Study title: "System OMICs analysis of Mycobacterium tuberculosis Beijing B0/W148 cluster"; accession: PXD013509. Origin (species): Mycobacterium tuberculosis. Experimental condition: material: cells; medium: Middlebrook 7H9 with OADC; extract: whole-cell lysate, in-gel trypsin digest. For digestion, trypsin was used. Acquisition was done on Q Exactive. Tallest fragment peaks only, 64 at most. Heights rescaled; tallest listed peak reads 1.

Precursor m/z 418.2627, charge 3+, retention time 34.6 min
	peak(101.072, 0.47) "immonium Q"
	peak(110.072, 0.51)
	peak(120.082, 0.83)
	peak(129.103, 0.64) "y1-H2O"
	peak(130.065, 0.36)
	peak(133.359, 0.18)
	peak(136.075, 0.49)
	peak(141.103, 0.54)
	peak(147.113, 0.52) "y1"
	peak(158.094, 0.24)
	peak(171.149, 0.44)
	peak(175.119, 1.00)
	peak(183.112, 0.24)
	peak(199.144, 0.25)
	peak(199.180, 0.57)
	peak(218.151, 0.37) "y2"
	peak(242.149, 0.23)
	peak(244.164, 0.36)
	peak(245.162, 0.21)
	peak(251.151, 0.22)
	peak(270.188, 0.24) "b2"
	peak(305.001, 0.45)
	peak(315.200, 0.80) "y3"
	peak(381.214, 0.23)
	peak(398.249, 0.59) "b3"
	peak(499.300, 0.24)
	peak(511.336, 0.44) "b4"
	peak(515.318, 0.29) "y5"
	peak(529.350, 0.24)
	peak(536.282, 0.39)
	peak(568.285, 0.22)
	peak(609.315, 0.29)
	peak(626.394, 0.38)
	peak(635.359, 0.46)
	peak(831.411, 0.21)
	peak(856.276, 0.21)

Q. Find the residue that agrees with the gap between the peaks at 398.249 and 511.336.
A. The gap amounts to 113.087; the matching residue is leucine or isoleucine (L/I) at residue mass 113.084.

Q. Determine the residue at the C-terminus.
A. K, that is, lysine.

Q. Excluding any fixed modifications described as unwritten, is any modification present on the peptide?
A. No reportable modification.

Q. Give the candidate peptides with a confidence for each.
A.
* RLQLQVSLPAK, 0.99

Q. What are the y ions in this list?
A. y1, y2, y3 and y5.

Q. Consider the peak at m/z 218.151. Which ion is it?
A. m/z 218.151, ion y2, the last 2 residues (AK), charge 1+.

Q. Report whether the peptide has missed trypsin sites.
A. Yes; the enzyme missed 1, after R1.

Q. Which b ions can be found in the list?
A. b2, b3 and b4.